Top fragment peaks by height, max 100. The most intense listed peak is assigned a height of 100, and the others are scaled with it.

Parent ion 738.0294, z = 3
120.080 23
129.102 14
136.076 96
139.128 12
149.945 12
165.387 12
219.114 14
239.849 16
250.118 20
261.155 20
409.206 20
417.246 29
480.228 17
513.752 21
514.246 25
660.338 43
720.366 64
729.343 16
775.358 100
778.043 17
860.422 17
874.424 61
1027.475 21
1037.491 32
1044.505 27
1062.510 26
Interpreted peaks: y_3 +GGK (261.16); y_5 +GV (417.25); y_8 +GAN(+0.98) (660.34); y_9 +D (775.36); y_10 +V (874.42); y_11 +Y (1037.49); b_8 (860.42); b_10 +TT (1062.51); y_1-H2O (129.10); b_10-H2O (1044.51); imm. Y (136.08)
Top candidate: LPVTGDYNTTLYVDGAN(+0.98)GVGGK
Match probability: 0.85
Modifications: deamidation on N17
Chemical formula: C97H150N24O35
Theoretical neutral mass: 2211.0695 Da
Mass error: -1.4 ppm
Share of listed intensity explained: 60%
Bond coverage: 8 of 21
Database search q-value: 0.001
Observed mass: 2211.066 Da

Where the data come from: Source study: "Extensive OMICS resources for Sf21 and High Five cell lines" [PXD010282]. The study's record names Spodoptera frugiperda and Trichoplusia ni. Conditions of this sample: strain: High Five; material: cells; extract: tryptic peptides, high pH reversed-phase prefractionated; method: MaxQuant Andromeda peak list, HCD FTMS. Digestion: trypsin. Where isotope peaks gave a fragment's charge, it was converted to its singly charged m/z.